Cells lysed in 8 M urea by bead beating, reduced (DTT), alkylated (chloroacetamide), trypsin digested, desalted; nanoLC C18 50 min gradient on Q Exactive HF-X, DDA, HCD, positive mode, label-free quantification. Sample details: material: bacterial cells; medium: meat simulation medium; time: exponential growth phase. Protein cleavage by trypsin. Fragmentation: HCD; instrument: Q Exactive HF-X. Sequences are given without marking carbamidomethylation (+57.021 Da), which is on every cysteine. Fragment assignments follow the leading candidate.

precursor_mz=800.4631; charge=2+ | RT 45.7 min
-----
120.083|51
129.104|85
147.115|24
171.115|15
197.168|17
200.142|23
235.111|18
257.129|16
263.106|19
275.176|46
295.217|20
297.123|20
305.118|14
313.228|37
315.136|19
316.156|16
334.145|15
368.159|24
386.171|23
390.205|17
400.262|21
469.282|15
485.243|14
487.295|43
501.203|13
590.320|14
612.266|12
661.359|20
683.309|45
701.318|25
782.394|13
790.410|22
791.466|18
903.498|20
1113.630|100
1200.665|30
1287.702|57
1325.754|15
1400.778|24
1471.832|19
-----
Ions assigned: y1 +K (147.115); y3 +GA (275.176); y4 +D (390.205); y6 +SI (590.320); y7 +A (661.359); y8 +E (790.410); y9 +L (903.498); y11 +PL (1113.630); y12 +S (1200.665); y13 +S (1287.702); y14 +I (1400.778); y15 +A (1471.832); b2 +KA (200.142); b3 +I (313.228); b4 +S (400.262); b5 +S (487.295); b13 (1325.754); y1-H2O (129.104); b3-H2O (295.217); b5-H2O (469.282); p-H2O++ (791.466); int. SID (316.156)
Call: KAISSPLLEASIDGAK (99%)
PTMs: none
Elemental formula: C70H122N18O24
Theoretical neutral mass: 1598.8879 Da
Intensity explained: 65%
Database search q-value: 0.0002
Organism: Brochothrix thermosphacta